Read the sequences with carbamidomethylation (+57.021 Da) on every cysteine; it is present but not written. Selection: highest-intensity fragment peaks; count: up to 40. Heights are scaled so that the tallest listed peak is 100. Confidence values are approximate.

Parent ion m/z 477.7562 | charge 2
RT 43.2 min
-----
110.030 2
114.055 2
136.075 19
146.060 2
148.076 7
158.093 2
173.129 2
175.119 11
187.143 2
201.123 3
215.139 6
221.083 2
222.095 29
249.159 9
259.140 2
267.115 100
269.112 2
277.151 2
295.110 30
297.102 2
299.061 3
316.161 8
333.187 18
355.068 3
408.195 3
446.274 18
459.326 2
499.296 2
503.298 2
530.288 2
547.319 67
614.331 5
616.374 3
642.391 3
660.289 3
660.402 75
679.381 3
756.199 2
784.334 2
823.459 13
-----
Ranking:
- MYITIGTR	firm
Elemental formula: C42H71N11O12S
Calculated mass: 953.5004 Da
Protein: RING finger protein 150 (RNF150, Q9ULK6)
Protein's organism: Homo sapiens
Order not fixed by the main ion series: G6-T7
Labelled peaks: 136.075 (imm Y), 158.093 (y1-NH3), 175.119 (y1), 187.143 (internal-IT-CO), 215.139 (internal-IT), 259.140 (y2-NH3), 267.115 (a2), 295.110 (b2), 316.161 (y3-NH3), 333.187 (y3), 408.195 (b3), 446.274 (y4), 530.288 (y5-NH3), 547.319 (y5), 642.391 (y6-H2O), 660.402 (y6), 823.459 (y7)

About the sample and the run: Source species: Homo sapiens. MS2 fragmentation method: HCD.